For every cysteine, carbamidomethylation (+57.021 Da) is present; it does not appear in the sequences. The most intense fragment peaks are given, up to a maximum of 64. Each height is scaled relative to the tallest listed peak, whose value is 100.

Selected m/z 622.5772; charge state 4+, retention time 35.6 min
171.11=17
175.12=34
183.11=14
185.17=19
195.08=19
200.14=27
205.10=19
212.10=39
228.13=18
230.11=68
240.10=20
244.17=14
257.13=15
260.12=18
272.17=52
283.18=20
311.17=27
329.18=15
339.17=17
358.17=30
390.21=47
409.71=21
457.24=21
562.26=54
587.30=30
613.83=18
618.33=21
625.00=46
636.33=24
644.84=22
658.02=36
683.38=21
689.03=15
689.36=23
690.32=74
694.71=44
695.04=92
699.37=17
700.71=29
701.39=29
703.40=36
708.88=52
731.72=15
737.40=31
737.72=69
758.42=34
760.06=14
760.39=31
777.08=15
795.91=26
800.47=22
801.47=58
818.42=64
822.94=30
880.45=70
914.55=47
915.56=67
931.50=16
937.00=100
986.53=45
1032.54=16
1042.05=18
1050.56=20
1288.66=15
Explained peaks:
937.00 → y16++
690.32 → y6
880.45 → y15++
230.11 → internal TQ
818.42 → y7
562.26 → y5
708.88 → y12++
390.21 → y3
625.00 → y16+++
986.53 → y17++
212.10 → internal TQ-H2O
658.02 → y17+++
758.42 → y13++
175.12 → y1
822.94 → y14++
358.17 → internal TQQ
587.30 → y15+++
700.71 → y18+++
200.14 → internal QV-CO
311.17 → y8+++
636.33 → y11-NH3++
644.84 → y11++
457.24 → internal TQQV
409.71 → y7++
618.33 → prec-NH3++++
1050.56 → y18++
228.13 → internal QV
260.12 → b3
1042.05 → y18-NH3++
1032.54 → y9
931.50 → y8
257.13 → internal QQ
777.08 → y20+++
1288.66 → y11
Candidates, best first:
#1 SATQQVLDEVKQQTIKQGDTNR [secure, 99%]
Formula: C102H175N33O39
Theoretical neutral mass: 2486.2725 Da
Precursor mass error: +2.9 ppm
Matched intensity: 57%
Cleavages seen: 17 of 21
Measured neutral mass: 2486.280 Da
Stretches of unproven order: S1-A2, G18-D19, T20-N21

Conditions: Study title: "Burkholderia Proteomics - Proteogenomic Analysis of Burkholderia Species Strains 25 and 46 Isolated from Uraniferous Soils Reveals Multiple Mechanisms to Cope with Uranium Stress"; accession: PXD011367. Source species: Burkholderia sp. H5.7(2011). The proteins underwent trypsin digestion. These spectra were measured on Q Exactive.